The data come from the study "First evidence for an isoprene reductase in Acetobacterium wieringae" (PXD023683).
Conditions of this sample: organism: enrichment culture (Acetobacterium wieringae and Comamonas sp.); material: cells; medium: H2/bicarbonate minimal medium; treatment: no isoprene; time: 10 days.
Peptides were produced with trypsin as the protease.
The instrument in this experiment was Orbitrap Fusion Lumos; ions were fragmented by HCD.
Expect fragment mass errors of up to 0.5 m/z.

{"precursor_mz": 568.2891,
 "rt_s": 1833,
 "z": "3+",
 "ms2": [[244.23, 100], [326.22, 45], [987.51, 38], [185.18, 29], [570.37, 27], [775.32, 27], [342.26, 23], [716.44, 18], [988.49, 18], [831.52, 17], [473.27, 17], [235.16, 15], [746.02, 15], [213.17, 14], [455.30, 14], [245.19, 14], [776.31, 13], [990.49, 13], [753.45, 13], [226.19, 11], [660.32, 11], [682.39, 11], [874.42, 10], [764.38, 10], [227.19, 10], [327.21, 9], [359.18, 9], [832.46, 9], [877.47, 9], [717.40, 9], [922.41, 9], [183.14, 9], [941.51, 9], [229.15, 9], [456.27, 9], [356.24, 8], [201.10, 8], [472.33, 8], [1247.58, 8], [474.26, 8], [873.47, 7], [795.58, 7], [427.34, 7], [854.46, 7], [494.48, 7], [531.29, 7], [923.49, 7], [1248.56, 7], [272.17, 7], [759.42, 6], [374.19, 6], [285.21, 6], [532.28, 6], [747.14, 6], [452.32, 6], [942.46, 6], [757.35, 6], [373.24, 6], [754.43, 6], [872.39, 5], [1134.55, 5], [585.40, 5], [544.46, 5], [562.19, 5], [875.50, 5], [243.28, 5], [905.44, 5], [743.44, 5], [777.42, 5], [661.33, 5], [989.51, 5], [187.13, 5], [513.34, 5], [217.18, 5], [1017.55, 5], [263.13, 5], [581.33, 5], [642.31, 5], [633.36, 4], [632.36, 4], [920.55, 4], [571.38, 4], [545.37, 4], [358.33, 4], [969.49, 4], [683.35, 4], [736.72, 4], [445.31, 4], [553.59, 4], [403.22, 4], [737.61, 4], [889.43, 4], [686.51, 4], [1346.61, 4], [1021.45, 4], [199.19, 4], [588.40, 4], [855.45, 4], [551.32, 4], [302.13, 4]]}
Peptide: IVKDETGEDFPLDPK (confidence 0.99)
Mods: none
Molecular formula: C76H119N17O27
Precursor mass error: -0.4 ppm
Explained intensity: 41%
Measured neutral mass: 1701.845 Da
Stretches of unproven order: K3-D4, P14-K15
Fragment matches:
244.23 → y2
359.18 → y3
472.33 → y4
285.21 → y5 2+
716.44 → y6
831.52 → y7
1017.55 → y9
1247.58 → y11
746.02 → y13 2+
795.58 → y14 2+
213.17 → b2
585.40 → b5
686.51 → b6
743.44 → b7
872.39 → b8
987.51 → b9
1134.55 → b10
226.19 → y2-H2O
342.26 → y3-NH3
455.30 → y4-NH3
854.46 → b8-H2O
969.49 → b9-H2O
185.18 → a2
717.40 → y6 isotope
832.46 → y7 isotope
988.49 → b9 isotope
1248.56 → y11 isotope